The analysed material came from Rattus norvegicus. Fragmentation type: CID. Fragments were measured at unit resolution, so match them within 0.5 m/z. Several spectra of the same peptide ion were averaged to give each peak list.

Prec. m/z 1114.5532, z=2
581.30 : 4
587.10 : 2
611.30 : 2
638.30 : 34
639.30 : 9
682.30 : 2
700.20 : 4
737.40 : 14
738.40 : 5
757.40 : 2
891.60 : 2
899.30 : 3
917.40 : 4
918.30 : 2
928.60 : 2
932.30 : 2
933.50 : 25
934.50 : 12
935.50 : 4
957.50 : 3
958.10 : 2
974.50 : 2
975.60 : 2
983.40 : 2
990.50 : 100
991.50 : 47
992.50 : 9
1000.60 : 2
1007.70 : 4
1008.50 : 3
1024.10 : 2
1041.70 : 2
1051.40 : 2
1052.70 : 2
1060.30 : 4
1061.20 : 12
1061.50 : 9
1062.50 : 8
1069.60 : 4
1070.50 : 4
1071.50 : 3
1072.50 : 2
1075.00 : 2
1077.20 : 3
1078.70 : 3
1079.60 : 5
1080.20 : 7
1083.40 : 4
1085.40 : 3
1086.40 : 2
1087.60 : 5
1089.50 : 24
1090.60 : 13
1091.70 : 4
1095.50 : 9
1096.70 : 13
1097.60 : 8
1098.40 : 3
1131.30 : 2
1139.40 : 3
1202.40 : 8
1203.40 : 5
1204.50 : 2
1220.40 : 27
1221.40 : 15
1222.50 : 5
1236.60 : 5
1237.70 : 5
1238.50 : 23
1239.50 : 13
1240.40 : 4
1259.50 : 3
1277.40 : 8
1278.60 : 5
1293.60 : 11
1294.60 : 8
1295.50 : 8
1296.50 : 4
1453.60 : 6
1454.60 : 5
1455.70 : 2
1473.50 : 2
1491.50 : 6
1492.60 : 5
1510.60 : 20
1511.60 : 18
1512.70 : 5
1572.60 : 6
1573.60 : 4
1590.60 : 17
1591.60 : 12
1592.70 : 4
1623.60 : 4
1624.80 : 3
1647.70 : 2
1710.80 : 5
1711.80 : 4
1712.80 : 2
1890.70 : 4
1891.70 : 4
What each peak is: 581.30: y4, 638.30: y5 +G, 737.40: y6 +V, 933.50: y8 +PV, 990.50: y9 +G, 1089.50: y10 +V, 1236.60: y11 +F, 1293.60: y12 +G, 1453.60: y13 +C(cam), 1510.60: y14 +G, 1710.80: y16 +SL, 1139.40: b11, 1238.50: b12 +V, 1647.70: b17, 757.40: b8-18, 917.40: b9-18, 974.50: b10-18, 1220.40: b12-18, 639.30: y5 isotope, 738.40: y6 isotope, 918.30: b9-18 isotope, 934.50: y8 isotope, 991.50: y9 isotope, 1090.60: y10 isotope, 1221.40: b12-18 isotope, 1239.50: b12 isotope, 1294.60: y12 isotope, 1454.60: y13 isotope, 1511.60: y14 isotope, 1711.80: y16 isotope
Peptide call: TLTMASLGC(cam)GFVGPVVGGWYR
Chance of being right: 99%
Order not fixed by the main ion series: T1-A5, S6-L7, P14-V15, G18-R21